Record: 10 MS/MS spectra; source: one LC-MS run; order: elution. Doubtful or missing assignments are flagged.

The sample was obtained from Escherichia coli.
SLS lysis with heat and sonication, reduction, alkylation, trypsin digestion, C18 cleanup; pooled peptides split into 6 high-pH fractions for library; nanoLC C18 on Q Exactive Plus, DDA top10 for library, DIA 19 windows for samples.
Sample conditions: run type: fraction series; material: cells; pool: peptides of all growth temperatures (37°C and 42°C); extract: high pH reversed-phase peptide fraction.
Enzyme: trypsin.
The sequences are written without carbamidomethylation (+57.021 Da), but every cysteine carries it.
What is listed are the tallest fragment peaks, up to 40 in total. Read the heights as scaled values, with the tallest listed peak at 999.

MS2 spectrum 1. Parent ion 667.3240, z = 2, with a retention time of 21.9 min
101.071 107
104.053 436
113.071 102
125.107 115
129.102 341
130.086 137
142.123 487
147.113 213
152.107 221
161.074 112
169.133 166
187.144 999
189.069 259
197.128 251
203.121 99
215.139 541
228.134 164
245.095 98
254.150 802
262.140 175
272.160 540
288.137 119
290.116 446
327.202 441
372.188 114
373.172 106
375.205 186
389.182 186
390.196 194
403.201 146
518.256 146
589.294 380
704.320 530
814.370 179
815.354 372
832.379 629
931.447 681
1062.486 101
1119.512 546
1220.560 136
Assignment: LTGMVQDAQQN(deam)K
P(correct): 0.99
Bonds covered: 11 of 11
Fragment ions:
ion	m/z
Q immonium	101.071
M immonium	104.053
y1-H2O	129.102
y1-NH3	130.086
y1	147.113
int GM-CO	161.074
a2	187.144
int GM	189.069
b2-H2O	197.128
b2	215.139
int VQ	228.134
b3-H2O	254.150
y2	262.140
b3	272.160
int GMV	288.137
int TGM	290.116
y3-H2O	372.188
y3-NH3	373.172
a4	375.205
int TGMV	389.182
y3	390.196
b4	403.201
y4	518.256
y5	589.294
y6	704.320
y7-H2O	814.370
y7-NH3	815.354
y7	832.379
y8	931.447
y9	1062.486
y10	1119.512
y11	1220.560

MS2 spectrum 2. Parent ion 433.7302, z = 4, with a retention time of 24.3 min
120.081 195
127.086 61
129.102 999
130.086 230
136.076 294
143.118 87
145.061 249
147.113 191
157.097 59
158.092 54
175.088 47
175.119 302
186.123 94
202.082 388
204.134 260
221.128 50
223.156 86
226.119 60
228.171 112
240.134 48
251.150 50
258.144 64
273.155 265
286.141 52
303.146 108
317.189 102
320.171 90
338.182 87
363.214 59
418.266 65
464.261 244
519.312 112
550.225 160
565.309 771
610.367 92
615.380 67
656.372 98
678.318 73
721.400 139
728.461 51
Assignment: YRN(deam)DKN(deam)GIIHTTIGK
P(correct): 0.95
Bonds covered: 8 of 14
Fragment ions:
ion	m/z
y1-H2O	129.102
y1-NH3	130.086
Y immonium	136.076
y1	147.113
y2-H2O	186.123
y2	204.134
int N(deam)GI	286.141
b2-NH3	303.146
b2	320.171
y4	418.266
y5	519.312
b4	550.225
y6	656.372
b5	678.318

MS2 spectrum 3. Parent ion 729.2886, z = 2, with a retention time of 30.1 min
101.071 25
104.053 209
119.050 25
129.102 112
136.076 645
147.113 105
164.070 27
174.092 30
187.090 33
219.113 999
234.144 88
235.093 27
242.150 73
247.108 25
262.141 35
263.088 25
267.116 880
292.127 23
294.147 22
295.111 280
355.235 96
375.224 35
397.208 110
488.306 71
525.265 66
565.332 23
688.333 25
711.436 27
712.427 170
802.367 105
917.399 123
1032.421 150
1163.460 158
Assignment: YMMDN(deam)NYQYSK
P(correct): 0.95
Bonds covered: 9 of 10
Fragment ions:
ion	m/z
Q immonium	101.071
M immonium	104.053
y1-H2O	129.102
Y immonium	136.076
y1	147.113
y2	234.144
int MM-CO	235.093
int MM	263.088
a2	267.116
int YQ	292.127
b2	295.111
y3	397.208
y4	525.265
y5	688.333
y6	802.367
y7	917.399
y8	1032.421
y9	1163.460

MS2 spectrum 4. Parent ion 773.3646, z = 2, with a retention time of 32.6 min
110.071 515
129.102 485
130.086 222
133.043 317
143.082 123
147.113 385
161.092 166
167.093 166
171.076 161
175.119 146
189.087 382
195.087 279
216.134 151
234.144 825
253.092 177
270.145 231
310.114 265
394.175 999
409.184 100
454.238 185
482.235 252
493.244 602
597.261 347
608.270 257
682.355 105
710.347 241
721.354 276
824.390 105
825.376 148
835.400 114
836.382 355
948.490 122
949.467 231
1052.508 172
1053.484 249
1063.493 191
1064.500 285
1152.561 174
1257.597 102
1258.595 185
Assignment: STVGHDLN(deam)LDVCSK
P(correct): 0.99
Bonds covered: 10 of 13
Fragment ions:
ion	m/z
H immonium	110.071
y1-H2O	129.102
y1-NH3	130.086
C(cam) immonium	133.043
y1	147.113
a2	161.092
int GH-CO	167.093
b2-H2O	171.076
b2	189.087
int GH	195.087
y2-H2O	216.134
y2	234.144
int HD	253.092
b3-H2O	270.145
int GHD	310.114
y3	394.175
int VGHD	409.184
a5	454.238
b5	482.235
y4	493.244
b6	597.261
y5	608.270
a7	682.355
b7	710.347
y6	721.354
b8	825.376
y7	836.382
y8	949.467
b10	1053.484
y9	1064.500
b11	1152.561

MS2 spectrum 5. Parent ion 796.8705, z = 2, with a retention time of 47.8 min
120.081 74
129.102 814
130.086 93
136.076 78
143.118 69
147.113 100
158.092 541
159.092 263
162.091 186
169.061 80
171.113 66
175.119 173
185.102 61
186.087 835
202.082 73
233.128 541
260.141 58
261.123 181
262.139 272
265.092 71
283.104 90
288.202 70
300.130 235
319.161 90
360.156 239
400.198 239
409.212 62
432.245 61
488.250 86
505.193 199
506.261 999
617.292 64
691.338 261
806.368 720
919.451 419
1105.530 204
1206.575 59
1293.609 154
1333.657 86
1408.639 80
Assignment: NANSTWLN(deam)GQPFDK
P(correct): 0.99
Bonds covered: 11 of 13
Fragment ions:
ion	m/z
F immonium	120.081
y1-H2O	129.102
y1-NH3	130.086
y1	147.113
a2	158.092
W immonium	159.092
b2-NH3	169.061
b2	186.087
int NS	202.082
y2	262.139
b3-NH3	283.104
b3	300.130
int PFD	360.156
y3	409.212
y4-H2O	488.250
y4	506.261
y5-NH3	617.292
y6	691.338
y7	806.368
y8	919.451
y9	1105.530
y10	1206.575
y11	1293.609

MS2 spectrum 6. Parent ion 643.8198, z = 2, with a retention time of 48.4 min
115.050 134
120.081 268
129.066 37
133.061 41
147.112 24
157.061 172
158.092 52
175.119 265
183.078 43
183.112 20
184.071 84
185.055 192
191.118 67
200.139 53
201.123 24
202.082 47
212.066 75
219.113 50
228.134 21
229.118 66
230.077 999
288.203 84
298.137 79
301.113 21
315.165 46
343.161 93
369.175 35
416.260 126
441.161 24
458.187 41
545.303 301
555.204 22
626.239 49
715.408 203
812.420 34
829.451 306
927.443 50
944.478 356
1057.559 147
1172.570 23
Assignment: NN(deam)LDNAVEQLR
P(correct): 0.90
Not ruled out: N(deam)NLDNAVEQLR 0.10
The fragments leave the site open.
Bonds covered: 8 of 10
Fragment ions for the leading candidate:
ion	m/z
y1-NH3	158.092
y1	175.119
int N(deam)L-CO	201.123
a2	202.082
b2-H2O	212.066
int N(deam)L	229.118
b2	230.077
y2	288.203
int DNA	301.113
a3	315.165
b3	343.161
y3	416.260
b4-NH3	441.161
b4	458.187
y4	545.303
b5-NH3	555.204
b6-NH3	626.239
y6	715.408
y7-NH3	812.420
y7	829.451
y8-NH3	927.443
y8	944.478
y9	1057.559

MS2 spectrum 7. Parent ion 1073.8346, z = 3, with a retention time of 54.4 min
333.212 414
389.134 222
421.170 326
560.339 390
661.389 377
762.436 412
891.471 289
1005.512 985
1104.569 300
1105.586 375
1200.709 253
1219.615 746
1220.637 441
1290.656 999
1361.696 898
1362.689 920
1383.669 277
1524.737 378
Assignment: GNDTDTYALKDTN(deam)GNLYAADVNETTGAVSVK selected as M+1
P(correct): 0.30
Not ruled out: GN(deam)DTDTYALKDTN(deam)GNLYAADVNETTGAVSVK 0.25; GN(deam)DTDTYALKDTNGNLYAADVNETTGAVSVK selected as M+1 0.20; GNDTDTYALKDTN(deam)GN(deam)LYAADVNETTGAVSVK 0.05; none of these 0.20
Fragment ions for the leading candidate:
ion	m/z
y3	333.212
int YAAD	421.170
y6	560.339
y7	661.389
y8	762.436
y9	891.471
y10	1005.512
y11	1104.569
y12	1219.615
y13	1290.656
y14	1361.696
y14 M+1	1362.689
y15	1524.737

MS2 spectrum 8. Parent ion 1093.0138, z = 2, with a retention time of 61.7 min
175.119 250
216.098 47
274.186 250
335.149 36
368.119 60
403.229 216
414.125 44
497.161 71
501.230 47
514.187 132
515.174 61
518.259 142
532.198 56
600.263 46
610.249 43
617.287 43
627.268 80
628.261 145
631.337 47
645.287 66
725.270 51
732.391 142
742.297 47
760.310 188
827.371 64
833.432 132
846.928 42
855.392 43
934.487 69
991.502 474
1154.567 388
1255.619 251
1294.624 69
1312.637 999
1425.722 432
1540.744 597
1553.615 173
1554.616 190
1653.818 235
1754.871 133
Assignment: GN(deam)SGNTLDLGTYGTTTLDEVR
P(correct): 0.90
Not ruled out: GNSGN(deam)TLDLGTYGTTTLDEVR 0.05
The fragments leave the site open.
Bonds covered: 16 of 20
Fragment ions for the leading candidate:
ion	m/z
y1	175.119
int NT	216.098
y2	274.186
y3	403.229
b5-NH3	414.125
y4-NH3	501.230
b6-H2O	514.187
b6-NH3	515.174
y4	518.259
b6	532.198
a7	617.287
b7-H2O	627.268
b7-NH3	628.261
y5	631.337
b7	645.287
y6	732.391
b8-H2O	742.297
b8	760.310
y7	833.432
b9-H2O	855.392
y8	934.487
y9	991.502
y10	1154.567
y11	1255.619
y12-H2O	1294.624
y12	1312.637
y13	1425.722
y14	1540.744
y15	1653.818
y16	1754.871

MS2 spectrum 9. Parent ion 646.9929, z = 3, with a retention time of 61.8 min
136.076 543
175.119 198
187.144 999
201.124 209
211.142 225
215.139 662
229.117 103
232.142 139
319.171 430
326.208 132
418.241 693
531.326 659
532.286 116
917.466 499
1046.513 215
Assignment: TLVTN(deam)SYIEGDVDIVSGR
P(correct): 0.90
Bonds covered: 8 of 17
Fragment ions:
ion	m/z
Y immonium	136.076
y1	175.119
a2	187.144
int VT	201.124
b2	215.139
int DI	229.117
y2	232.142
y3	319.171
y4	418.241
y5	531.326
y9	917.466
y10	1046.513

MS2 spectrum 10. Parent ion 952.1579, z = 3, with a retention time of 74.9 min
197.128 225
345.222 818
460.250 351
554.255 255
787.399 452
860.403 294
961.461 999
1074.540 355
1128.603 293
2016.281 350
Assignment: MKDDAIIILDPVNQDVITDGLN(deam)N(deam)GIR
P(correct): 0.90
Bonds covered: 7 of 25
Fragment ions:
ion	m/z
int PV	197.128
y3	345.222
y4	460.250
int PVNQD	554.255
b7	787.399
y8	860.403
y9	961.461
y10	1074.540
b10	1128.603